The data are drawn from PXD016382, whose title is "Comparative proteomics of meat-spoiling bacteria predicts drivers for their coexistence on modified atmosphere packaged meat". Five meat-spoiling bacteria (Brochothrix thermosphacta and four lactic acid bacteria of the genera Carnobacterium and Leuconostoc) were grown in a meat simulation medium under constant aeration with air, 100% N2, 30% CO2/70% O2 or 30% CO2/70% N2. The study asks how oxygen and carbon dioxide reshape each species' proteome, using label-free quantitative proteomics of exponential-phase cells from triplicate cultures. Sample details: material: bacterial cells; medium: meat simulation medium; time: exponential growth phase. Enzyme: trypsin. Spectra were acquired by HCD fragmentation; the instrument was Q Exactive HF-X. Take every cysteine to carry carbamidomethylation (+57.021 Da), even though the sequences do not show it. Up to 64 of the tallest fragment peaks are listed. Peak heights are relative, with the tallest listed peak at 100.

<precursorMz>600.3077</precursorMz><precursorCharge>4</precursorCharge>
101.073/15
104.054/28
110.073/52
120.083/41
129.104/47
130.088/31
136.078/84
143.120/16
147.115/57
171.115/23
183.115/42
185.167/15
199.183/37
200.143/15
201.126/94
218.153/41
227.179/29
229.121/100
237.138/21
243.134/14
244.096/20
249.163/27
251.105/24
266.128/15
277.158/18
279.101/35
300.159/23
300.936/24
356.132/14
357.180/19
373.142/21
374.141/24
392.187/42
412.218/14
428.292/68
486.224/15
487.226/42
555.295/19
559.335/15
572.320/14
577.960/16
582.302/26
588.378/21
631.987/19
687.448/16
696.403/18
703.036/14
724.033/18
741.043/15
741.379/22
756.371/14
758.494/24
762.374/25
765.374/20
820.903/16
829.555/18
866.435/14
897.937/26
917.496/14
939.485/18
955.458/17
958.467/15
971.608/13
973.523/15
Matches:
1) IDYIVHQMAM[Oxidation]AGLDQHMPLAK | possible, 60%
2) IDYIVHQM[Oxidation]AMAGLDQHMPLAK | possible, 40%
The fragments leave the site open.
Protein's organism: Carnobacterium maltaromaticum
Matched peaks (top candidate):
  101.073 imm. Q
  104.054 imm. M
  110.073 imm. H
  129.104 y1-H2O+
  130.088 y1-NH3+
  136.078 imm. Y
  143.120 internal GL-CO
  147.115 y1+
  171.115 internal GL
  200.143 y2-H2O+
  201.126 a2+
  218.153 y2+
  229.121 b2+
  237.138 internal VH
  244.096 internal DQ
  249.163 internal YI-CO
  251.105 internal DY-CO
  266.128 internal HQ
  277.158 internal YI
  279.101 internal DY
  357.180 internal LDQ
  392.187 b3+
  428.292 y4+
  555.295 y10++
  559.335 y5+
  582.302 y11-NH3++
  631.987 y17+++
  724.033 y19+++
  756.371 y14-H2O++
  762.374 y20+++
  765.374 y14++
  897.937 y16++
  939.485 y8+